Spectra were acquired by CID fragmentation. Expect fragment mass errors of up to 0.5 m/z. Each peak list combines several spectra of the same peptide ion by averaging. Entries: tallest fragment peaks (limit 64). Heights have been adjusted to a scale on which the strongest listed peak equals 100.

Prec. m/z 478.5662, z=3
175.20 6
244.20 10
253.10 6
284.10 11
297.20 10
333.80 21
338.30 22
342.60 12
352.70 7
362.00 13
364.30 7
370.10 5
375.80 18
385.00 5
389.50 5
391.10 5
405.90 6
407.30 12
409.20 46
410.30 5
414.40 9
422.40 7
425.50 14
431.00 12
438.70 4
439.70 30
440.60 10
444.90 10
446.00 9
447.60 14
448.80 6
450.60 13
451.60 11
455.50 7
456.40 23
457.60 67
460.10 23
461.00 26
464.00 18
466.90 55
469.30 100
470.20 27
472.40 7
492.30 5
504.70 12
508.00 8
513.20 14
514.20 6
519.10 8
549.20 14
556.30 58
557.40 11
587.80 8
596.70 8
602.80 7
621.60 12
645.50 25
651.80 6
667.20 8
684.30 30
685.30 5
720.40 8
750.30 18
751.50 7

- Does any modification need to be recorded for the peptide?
  Yes - oxidation on M8.

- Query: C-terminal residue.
  It is arginine (R).

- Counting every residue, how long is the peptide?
  Residue count: 11.

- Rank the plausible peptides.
  LEHQLEQM[Oxidation]AYR
Conf.: very strong, 99%

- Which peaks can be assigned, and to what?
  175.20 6 y1
244.20 10 ?
253.10 6 ?
284.10 11 ?
297.20 10 ?
333.80 21 ?
338.30 22 y2
342.60 12 y5^2
352.70 7 ?
362.00 13 ?
364.30 7 ?
370.10 5 ?
375.80 18 b6^2
385.00 5 ?
389.50 5 ?
391.10 5 ?
405.90 6 ?
407.30 12 y6^2
409.20 46 y3
410.30 5 y3 iso1
414.40 9 ?
422.40 7 ?
425.50 14 ?
431.00 12 ?
438.70 4 ?
439.70 30 b7^2
440.60 10 ?
444.90 10 ?
446.00 9 ?
447.60 14 ?
448.80 6 ?
450.60 13 ?
451.60 11 ?
455.50 7 ?
456.40 23 ?
457.60 67 ?
460.10 23 ?
461.00 26 ?
464.00 18 y7^2
466.90 55 ?
469.30 100 ?
470.20 27 ?
472.40 7 ?
492.30 5 ?
504.70 12 ?
508.00 8 ?
513.20 14 b8^2
514.20 6 ?
519.10 8 ?
549.20 14 b9^2
556.30 58 y4
557.40 11 y4 iso1
587.80 8 ?
596.70 8 ?
602.80 7 ?
621.60 12 ?
645.50 25 ?
651.80 6 ?
667.20 8 ?
684.30 30 y5
685.30 5 y5 iso1
720.40 8 ?
750.30 18 b6
751.50 7 ?

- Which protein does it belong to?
  1,3-beta-glucan synthase component bgs3 (bgs3, Q9P377), residues 963 to 973.

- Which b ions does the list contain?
  b6, b7, b8 and b9.

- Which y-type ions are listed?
  y1, y2, y3, y4, y5, y6 and y7.